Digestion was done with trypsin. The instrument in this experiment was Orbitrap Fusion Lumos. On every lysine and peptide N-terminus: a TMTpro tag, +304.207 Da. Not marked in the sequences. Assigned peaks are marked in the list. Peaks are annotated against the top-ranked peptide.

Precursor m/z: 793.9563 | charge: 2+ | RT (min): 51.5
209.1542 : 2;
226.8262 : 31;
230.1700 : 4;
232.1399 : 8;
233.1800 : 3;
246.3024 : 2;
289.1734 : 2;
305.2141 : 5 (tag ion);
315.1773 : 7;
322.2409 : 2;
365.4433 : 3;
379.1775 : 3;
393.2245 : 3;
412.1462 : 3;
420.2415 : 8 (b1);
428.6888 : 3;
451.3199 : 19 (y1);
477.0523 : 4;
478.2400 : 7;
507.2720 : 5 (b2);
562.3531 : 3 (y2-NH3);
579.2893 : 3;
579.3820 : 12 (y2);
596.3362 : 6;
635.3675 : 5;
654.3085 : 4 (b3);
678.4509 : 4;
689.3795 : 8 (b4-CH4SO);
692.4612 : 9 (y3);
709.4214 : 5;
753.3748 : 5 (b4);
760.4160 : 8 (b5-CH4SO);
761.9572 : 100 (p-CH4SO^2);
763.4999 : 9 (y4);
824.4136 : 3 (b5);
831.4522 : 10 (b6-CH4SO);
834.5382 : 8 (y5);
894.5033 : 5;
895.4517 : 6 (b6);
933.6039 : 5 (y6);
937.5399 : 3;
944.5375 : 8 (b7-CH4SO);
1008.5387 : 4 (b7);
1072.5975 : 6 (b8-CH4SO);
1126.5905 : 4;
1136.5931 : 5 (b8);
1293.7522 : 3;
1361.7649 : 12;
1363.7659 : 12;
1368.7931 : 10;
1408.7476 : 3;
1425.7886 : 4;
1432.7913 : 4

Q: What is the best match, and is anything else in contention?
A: DSM[+15.9949]VAALQK
Confidence: confident

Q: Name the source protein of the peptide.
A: Protease HtpX homolog (htpX, Q6MNG9), residues 239 to 247.